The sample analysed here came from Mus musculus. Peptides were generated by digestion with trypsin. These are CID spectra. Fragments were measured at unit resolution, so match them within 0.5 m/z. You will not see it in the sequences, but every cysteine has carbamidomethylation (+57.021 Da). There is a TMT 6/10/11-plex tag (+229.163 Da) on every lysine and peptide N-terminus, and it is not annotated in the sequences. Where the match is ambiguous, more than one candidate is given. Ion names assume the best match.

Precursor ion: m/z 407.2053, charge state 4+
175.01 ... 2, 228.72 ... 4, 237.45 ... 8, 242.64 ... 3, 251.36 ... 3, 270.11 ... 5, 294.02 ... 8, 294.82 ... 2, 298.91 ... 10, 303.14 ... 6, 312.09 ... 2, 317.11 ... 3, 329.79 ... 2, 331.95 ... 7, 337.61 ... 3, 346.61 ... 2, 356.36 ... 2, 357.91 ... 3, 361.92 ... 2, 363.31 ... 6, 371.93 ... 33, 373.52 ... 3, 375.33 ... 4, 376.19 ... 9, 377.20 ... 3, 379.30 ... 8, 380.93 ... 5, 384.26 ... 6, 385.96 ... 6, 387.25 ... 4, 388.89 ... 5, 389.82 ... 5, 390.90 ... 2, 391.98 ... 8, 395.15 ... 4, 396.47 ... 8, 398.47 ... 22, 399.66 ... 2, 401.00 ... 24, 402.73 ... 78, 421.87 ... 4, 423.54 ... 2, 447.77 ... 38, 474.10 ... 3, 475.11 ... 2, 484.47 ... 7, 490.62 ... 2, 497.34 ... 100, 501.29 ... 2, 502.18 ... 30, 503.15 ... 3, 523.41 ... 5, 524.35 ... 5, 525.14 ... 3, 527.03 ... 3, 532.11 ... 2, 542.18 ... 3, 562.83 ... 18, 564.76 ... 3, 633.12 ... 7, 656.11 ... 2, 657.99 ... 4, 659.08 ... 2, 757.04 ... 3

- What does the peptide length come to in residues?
  11 amino acid residues.

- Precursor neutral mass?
  The expression (m/z − 1.00728) × 4 evaluates to 1624.792 Da.

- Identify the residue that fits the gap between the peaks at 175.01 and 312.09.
  That is a gap of 137.08, so it matches histidine (H) (residue mass 137.06).

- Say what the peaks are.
  175.01 (y1 +R); 312.09 (y2 +H); 447.77 (y6++); 298.91 (y6+++); 497.34 (y7++ +V); 562.83 (y8++ +M); 401.00 (b2 +GN); 502.18 (b3 +T); 633.12 (b4 +M); 294.02 (y2-H2O); 474.10 (a3); 402.73 (parent-H2O++++); 503.15 (b3 M+1)

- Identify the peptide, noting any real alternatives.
  GNTMVHVCWHR
Est. probability: 0.99
Alternatives: none in contention

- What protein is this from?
  FERM, ARHGEF and pleckstrin domain-containing protein 1 (Farp1, F8VPU2), residues 911 to 921.